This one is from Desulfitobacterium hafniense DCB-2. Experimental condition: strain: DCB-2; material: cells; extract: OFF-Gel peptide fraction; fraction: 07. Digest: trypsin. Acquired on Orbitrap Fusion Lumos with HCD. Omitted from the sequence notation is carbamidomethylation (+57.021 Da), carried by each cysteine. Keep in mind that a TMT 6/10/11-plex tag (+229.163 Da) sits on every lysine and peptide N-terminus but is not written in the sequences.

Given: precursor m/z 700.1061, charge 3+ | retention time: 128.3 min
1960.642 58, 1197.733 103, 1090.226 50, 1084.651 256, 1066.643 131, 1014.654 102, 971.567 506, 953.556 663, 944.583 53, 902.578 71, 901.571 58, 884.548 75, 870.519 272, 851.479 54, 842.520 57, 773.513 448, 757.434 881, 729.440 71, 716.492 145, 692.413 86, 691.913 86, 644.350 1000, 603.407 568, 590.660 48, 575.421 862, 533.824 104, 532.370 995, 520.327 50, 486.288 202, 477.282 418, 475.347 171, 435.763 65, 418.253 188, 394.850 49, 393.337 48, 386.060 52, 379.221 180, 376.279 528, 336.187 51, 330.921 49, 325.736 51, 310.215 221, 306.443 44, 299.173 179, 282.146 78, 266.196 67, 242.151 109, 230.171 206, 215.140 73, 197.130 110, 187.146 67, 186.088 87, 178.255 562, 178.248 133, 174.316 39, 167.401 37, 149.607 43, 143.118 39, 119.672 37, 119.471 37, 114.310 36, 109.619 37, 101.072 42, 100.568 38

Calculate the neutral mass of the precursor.
The m/z less the proton mass (1.00728), all multiplied by 3, is 2097.296 Da.

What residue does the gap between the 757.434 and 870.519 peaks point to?
Spacing 113.085 -> leucine or isoleucine (L/I), residue mass 113.084.

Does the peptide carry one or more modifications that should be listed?
Modifications to report: none.

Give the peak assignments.
101.072 Imm-Q; 186.088 internal QG; 187.146 internal LT-28; 197.130 internal LT-18; 215.140 internal LT; 230.171 whole tag; 242.151 internal LQ; 299.173 internal LQG; 376.279 y1; 418.253 b2; 475.347 y2; 532.370 y3; 603.407 y4; 644.350 b4; 716.492 y5; 729.440 a5; 757.434 b5; 773.513 y6; 842.520 a6; 870.519 b6; 884.548 y15(2+); 901.571 y7; 953.556 b7-18; 971.567 b7; 1014.654 y8; 1066.643 b8-18; 1084.651 b8; 1197.733 b9

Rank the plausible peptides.
TSPEILTILQGLAGVK (prob. 99%)

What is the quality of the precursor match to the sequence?
Compared with the calculated m/z (700.1011), the error amounts to +7.1 ppm.